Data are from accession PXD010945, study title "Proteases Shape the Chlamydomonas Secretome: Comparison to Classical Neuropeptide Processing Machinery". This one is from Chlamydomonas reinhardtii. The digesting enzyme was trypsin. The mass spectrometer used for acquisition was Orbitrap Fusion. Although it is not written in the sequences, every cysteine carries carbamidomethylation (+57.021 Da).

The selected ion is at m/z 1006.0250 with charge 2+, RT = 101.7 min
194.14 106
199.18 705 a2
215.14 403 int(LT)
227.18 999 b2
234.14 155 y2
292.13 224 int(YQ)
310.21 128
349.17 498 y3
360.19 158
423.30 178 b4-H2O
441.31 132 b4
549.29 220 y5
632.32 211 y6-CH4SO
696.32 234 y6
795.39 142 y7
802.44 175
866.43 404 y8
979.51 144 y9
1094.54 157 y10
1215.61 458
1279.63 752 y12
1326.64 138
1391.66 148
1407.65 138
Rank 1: LLLTYQGQDLAVM[+15.9949]TVDSK
P(correct): 99%
Elemental formula: C88H147N21O30S | Calculated monoisotopic mass: 2010.0343 Da | Backbone bonds with an ion: 11 of 17 | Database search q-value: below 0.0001 | Order not shown by the fragments: L3-T4, Y5-Q6, G7-Q8, T14-V15, S17-K18